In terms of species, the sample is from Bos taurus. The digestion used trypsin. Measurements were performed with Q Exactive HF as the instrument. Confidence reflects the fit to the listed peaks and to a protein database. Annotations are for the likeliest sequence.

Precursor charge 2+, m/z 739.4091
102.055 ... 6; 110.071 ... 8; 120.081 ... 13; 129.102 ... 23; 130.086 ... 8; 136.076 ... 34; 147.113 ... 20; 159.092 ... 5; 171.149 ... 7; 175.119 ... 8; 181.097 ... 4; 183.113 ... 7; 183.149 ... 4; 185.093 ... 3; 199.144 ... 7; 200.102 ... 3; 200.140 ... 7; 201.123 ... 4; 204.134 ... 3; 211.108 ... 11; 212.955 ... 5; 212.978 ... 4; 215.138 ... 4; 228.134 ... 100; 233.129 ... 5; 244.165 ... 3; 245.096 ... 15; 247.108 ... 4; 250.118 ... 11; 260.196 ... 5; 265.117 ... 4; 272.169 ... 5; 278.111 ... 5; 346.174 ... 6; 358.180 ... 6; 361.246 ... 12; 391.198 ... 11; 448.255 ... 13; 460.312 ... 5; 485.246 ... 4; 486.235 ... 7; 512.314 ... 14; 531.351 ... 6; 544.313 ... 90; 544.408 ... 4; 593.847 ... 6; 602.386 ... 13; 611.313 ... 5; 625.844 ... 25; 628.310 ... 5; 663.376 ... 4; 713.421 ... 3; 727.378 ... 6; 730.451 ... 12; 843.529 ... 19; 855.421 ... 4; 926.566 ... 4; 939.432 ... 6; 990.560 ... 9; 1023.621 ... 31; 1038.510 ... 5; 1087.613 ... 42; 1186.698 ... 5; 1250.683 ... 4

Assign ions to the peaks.
147.113 y(1) +K; 260.196 y(2) +L; 361.246 y(3) +T; 460.312 y(4) +V; 531.351 y(5) +A; 602.386 y(6) +A; 730.451 y(7) +Q; 843.529 y(8) +L; 990.560 y(9) +M[Oxidation]; 1087.613 y(10) +P; 544.313 y(10) 2+; 1250.683 y(11) +Y; 625.844 y(11) 2+; 228.134 b(2) +IN; 391.198 b(3) +Y; 129.102 y(1)-H2O; 130.086 y(1)-NH3; 713.421 y(7)-NH3; 926.566 y(9)-CH4SO; 1023.621 y(10)-CH4SO; 512.314 y(10)-CH4SO 2+; 593.847 y(11)-CH4SO 2+; 211.108 b(2)-NH3; 200.140 a(2); 183.113 int. VT-H2O; 200.102 int. QA; 201.123 int. VT; 215.138 int. TL; 245.096 int. PM[Oxidation]; 250.118 int. NY-CO; 278.111 int. NY; 358.180 int. PM[Oxidation]L; 486.235 int. PM[Oxidation]LQ; 628.310 int. PM[Oxidation]LQAA; 136.076 Y immonium

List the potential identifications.
INYPM[Oxidation]LQAAVTLK
Confidence: secure, 99%
Alternatives: nothing close

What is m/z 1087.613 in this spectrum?
Ion y(10) is the peak at m/z 1087.613: the last 10 residues (PMLQAAVTLK), charge 1+.

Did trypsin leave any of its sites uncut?
None.